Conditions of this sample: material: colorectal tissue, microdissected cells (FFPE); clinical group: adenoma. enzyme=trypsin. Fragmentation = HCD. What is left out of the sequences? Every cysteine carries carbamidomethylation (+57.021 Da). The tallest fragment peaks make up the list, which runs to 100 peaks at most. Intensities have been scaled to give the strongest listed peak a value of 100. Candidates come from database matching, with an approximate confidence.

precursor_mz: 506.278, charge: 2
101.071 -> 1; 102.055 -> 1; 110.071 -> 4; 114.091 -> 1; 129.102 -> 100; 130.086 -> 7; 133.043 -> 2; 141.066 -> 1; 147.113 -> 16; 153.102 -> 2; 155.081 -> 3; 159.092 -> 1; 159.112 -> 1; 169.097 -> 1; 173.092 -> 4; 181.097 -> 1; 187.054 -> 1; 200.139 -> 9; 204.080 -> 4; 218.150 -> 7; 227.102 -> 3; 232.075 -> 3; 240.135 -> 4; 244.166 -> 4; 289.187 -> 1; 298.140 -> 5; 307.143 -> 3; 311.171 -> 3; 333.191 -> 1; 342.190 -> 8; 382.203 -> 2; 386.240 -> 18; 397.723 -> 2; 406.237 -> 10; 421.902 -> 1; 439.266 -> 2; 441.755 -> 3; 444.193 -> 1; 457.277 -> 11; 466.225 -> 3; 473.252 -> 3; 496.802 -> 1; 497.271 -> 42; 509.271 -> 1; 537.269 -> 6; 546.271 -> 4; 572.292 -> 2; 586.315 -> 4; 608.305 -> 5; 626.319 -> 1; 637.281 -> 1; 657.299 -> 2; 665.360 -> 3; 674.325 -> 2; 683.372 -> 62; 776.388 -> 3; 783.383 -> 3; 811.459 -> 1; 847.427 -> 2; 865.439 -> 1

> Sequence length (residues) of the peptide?
It has 10 residues.

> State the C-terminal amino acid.
Lysine, i.e. K.

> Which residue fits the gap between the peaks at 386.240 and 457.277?
A gap of 71.037 fits alanine (A), residue mass 71.037.

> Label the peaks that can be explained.
y1 +K = 147.113; y2 +A = 218.150; y3 +A = 289.187; y4 +P = 386.240; y5 +A = 457.277; y6 +E = 586.315; y7 +P = 683.372; y7²⁺ = 342.190; y8 +K = 811.459; y8²⁺ = 406.237; y9²⁺ +A = 441.755; b6 = 626.319; b9 +PAA = 865.439; y1-H2O = 129.102; y1-NH3 = 130.086; y2-H2O = 200.139; y7-H2O = 665.360; y8-NH3²⁺ = 397.723; b3-H2O = 311.171; b5-H2O = 537.269; b6-H2O = 608.305; b8-H2O = 776.388; b9-H2O = 847.427; a1 = 102.055; a2 = 173.092; precursor-H2O²⁺ = 497.271; internal-AP = 169.097; internal-PE = 227.102; internal-APA = 240.135; internal-PEA = 298.140

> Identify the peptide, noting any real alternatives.
- EAKPEAPAAK [confident, 99%]

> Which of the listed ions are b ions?
b6 and b9.

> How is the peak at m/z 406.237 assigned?
Assignment for m/z 406.237: y8²⁺, i.e. the last 8 residues (KPEAPAAK), charge 2+.

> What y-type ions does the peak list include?
y1, y2, y3, y4, y5, y6, y7, y8 and y9.